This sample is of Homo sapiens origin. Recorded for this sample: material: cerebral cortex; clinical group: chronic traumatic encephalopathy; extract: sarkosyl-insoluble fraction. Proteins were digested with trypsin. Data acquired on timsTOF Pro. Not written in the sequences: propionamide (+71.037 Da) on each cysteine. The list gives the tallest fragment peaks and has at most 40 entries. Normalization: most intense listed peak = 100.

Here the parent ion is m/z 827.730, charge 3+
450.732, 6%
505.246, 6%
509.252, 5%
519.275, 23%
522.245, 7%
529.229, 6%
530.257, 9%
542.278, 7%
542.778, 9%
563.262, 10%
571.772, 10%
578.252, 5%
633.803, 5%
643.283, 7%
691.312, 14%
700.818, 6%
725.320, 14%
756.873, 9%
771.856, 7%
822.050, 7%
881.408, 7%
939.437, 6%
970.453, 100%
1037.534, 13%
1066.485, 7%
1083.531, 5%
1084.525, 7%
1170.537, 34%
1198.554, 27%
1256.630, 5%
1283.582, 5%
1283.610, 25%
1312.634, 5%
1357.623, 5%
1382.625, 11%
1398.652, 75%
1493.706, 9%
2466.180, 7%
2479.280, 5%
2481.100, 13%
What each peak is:
mz,ion
970.453,y8
1083.531,y9 +L
542.278,y9(2+)
1198.554,y10 +D
1170.537,b10
1283.610,b11 +L
1398.652,b12 +D
633.803,b11-NH3(2+)
691.312,b12-NH3(2+)
1493.706,b13-H2O
822.050,precursor-NH3(3+)
542.778,y9(2+)+i
1084.525,y9+i
Call: LPSAHTCFNQLDLPAYESFEK
How sure: 60%
Measured neutral mass: 2480.168 Da